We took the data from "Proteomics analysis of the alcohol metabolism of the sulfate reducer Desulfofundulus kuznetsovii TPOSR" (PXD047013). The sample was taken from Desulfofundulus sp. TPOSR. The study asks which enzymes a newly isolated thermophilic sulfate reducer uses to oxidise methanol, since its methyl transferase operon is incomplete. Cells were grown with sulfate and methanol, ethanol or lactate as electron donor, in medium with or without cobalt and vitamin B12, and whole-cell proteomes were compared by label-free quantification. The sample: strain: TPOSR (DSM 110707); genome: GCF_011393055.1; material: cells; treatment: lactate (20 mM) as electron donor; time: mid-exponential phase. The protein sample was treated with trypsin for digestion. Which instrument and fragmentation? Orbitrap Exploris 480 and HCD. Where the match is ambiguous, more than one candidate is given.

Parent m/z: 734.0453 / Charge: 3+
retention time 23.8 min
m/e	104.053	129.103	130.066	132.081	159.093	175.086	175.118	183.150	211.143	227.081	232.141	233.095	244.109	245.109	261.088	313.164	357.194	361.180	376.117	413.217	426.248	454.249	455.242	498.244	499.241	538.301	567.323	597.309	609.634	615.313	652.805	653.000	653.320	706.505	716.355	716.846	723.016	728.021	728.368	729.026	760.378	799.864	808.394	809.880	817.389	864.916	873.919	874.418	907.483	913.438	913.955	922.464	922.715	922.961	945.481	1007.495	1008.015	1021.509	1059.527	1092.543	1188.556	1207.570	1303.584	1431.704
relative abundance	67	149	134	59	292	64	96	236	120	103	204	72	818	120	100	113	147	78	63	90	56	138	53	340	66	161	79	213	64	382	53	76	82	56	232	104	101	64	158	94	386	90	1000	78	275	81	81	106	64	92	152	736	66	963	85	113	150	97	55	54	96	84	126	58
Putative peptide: WGLPIW[Oxidation]KDENGKYVHEGR
Match probability: 90%
Runners-up: none found
Modified residues: oxidation on W6 | Molecular formula: C101H146N28O28 | Error: +12.7 ppm | Share of listed intensity explained: 73% | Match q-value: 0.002 | Neutral mass: 2199.114 Da
Labelled peaks:
  808.394 y13-H2O^2
  922.961 y15^2+i
  244.109 b2
  922.464 y15^2
  760.378 y6
  498.244 y4
  159.093 immonium W
  817.389 y13^2
  183.150 int(LP-CO)
  716.355 y12^2
  597.309 y5
  232.141 y2
  728.368 precursor-NH3^3
  913.955 y15-NH3^2
  357.194 b3
  454.249 b4
  1303.584 y11
  211.143 int(LP)
  1007.495 y17^2
  874.418 y14^2+i
  1188.556 y10
  175.118 y1
  913.438 y15-H2O^2
  413.217 int(PIW[Oxidation])
  945.481 y8
  873.919 y14^2
  864.916 y14-H2O^2
  567.323 b5
  361.180 y3
  653.000 y16^3
  728.021 precursor-H2O^3
  1431.704 y12
  426.248 a4
  1059.527 y9